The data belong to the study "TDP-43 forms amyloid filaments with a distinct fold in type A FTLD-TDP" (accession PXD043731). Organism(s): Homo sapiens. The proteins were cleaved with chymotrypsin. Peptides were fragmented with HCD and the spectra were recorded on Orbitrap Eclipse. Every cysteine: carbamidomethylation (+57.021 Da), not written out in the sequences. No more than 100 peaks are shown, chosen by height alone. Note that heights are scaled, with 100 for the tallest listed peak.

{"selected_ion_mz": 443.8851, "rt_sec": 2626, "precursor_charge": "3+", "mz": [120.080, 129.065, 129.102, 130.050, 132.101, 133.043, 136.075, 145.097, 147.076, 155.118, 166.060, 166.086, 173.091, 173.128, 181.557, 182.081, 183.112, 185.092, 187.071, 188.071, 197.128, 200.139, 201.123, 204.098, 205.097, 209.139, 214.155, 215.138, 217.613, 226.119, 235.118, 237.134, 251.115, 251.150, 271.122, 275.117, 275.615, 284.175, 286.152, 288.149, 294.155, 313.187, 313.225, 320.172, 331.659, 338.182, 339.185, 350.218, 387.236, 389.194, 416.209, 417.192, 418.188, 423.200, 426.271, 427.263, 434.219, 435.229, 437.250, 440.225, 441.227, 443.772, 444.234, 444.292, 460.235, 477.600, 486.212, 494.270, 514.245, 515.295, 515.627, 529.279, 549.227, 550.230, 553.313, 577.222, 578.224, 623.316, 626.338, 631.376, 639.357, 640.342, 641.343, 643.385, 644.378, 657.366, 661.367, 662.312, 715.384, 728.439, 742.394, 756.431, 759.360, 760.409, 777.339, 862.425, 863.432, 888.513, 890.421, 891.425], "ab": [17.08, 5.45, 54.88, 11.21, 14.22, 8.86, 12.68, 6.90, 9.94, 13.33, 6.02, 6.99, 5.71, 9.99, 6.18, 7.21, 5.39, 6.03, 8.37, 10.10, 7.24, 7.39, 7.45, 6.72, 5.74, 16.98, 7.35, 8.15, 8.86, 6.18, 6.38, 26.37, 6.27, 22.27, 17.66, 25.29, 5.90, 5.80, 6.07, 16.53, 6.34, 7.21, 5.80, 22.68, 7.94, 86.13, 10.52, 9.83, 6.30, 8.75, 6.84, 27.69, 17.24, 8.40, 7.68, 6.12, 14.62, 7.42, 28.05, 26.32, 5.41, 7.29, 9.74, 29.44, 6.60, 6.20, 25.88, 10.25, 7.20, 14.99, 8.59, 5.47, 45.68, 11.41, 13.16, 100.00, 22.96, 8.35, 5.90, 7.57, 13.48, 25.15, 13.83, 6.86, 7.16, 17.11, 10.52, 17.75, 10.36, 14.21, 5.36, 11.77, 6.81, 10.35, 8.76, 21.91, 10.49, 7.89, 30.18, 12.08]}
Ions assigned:
* 147.076 = y1 +Q
* 204.098 = y2 +G
* 440.225 = y4 +HV
* 553.313 = y5 +I
* 640.342 = y6 +S
* 288.149 = b2 +MR
* 417.192 = b3 +E
* 577.222 = b4 +C
* 777.339 = b6 +IS
* 890.421 = b7 +I
* 514.245 = b8^2+ +H
* 129.065 = y1-18
* 130.050 = y1-17
* 187.071 = y2-17
* 423.200 = y4-17
* 623.316 = y6-17
* 271.122 = b2-17
* 389.194 = a3
* 549.227 = a4
* 862.425 = a7
* 294.155 = int HVG
* 320.172 = int SIH-18
* 338.182 = int SIH
* 350.218 = int IHV
* 437.250 = int SIHV
* 133.043 = C(cam) immonium
* 339.185 = int SIH iso1
* 441.227 = y4 iso1
* 550.230 = a4 iso1
* 578.224 = b4 iso1
* 641.343 = y6 iso1
* 863.432 = a7 iso1
* 891.425 = b7 iso1
Peptide candidates:
- MRECISIHVGQ: very high
Mods: only the fixed ones
Calculated monoisotopic mass: 1328.6329 Da
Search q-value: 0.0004
Observed mass: 1328.633 Da
Order not fixed by the main ion series: M1-R2